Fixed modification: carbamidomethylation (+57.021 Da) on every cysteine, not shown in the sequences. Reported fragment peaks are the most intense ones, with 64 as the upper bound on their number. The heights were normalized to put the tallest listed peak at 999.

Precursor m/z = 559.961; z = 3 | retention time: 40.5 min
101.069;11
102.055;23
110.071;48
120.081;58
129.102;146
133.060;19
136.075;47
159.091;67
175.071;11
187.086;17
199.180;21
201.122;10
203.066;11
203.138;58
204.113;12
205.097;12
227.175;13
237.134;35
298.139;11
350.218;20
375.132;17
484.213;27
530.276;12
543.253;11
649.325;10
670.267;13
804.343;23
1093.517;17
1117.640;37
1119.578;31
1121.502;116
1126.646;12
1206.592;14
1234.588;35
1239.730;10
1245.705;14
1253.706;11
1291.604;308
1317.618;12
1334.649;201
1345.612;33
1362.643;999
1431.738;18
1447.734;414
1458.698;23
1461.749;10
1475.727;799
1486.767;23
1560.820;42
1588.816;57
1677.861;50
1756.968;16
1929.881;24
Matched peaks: {"imm(Q)": 101.069, "imm(E)": 102.055, "imm(H)": 110.071, "LL-CO internal": 199.180, "y2": 203.138, "LL internal": 227.175, "b4": 484.213, "b10": 1121.502, "a11": 1206.592, "b11": 1234.588, "b12": 1291.604, "a13": 1334.649, "b13-NH3": 1345.612, "b13": 1362.643, "a14": 1447.734, "b14-NH3": 1458.698, "b14": 1475.727, "a15": 1560.820, "b15": 1588.816, "precursor": 1677.861}
Shortlist:
#1 [Gln->pyro-Glu]-QRTDGESRAHLGALLA: very strong, 99%
Molecular formula: C70H116N24O24 | Monoisotopic mass: 1676.8594 Da | Bond coverage: 7 of 15 | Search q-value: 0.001 | Protein: Cholecystokinin (CCK, P06307) | Protein positions: 48-63 | Order not shown by the fragments: Q1-D4, G5-H10

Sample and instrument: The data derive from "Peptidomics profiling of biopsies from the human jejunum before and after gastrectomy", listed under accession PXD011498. The sample analysed here came from Homo sapiens. Sample details: material: jejunum biopsy tissue; extract: peptides, guanidine HCl homogenate, acetonitrile precipitation, HLB solid phase extraction, reduced and alkylated. Measurement was carried out with no protease digestion. Run on Q Exactive.